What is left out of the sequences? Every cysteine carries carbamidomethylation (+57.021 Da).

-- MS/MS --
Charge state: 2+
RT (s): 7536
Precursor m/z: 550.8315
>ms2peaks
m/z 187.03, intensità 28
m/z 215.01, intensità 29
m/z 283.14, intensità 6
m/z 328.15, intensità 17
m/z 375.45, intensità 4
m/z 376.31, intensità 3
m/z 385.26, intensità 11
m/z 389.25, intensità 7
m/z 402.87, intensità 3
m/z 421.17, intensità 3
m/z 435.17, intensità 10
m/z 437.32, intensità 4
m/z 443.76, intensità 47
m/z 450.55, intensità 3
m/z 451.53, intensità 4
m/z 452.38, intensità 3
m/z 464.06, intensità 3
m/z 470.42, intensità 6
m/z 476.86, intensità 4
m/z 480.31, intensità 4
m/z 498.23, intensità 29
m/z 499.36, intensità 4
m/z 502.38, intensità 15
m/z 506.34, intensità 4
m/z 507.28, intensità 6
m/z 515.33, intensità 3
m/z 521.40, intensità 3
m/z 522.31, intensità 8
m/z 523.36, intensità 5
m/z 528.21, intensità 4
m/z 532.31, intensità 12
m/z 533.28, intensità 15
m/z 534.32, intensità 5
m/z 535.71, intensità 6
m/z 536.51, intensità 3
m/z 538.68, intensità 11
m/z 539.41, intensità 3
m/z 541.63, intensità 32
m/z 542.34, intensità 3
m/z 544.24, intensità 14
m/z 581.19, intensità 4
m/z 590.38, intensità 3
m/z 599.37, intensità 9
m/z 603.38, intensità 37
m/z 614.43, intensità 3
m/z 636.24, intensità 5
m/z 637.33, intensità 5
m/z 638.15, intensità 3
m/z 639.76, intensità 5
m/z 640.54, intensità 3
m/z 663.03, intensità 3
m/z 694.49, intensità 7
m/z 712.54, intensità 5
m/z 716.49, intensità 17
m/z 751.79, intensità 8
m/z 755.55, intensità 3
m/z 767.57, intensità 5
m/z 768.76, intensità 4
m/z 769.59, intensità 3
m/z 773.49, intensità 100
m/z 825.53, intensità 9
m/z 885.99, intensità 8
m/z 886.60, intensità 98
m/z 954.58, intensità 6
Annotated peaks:
mz,ion
389.25,y3
502.38,y4
603.38,y5
716.49,y6
773.49,y7
886.60,y8
443.76,y8^2
215.01,b2
328.15,b3
385.26,b4
498.23,b5
599.37,b6
712.54,b7
825.53,b8
954.58,b9
755.55,y7-18
480.31,b5-18
694.49,b7-18
187.03,a2
541.63,precursor-18^2
499.36,b5 iso1
Best hit: DVLGLTLLEK - secure, 99%
Mods: none; Elemental formula: C50H89N11O16; Calculated monoisotopic mass: 1099.6489 Da; Matched intensity: 70%; Cleavages seen: 8 of 9; Precursor neutral mass: 1099.648 Da

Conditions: Derived from Bacillus subtilis subsp. subtilis str. 168. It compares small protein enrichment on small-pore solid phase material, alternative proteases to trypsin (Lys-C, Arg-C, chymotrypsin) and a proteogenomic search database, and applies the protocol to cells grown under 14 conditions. Digestion of the proteins employed trypsin. These are CID spectra. Expect fragment mass errors of up to 0.5 m/z.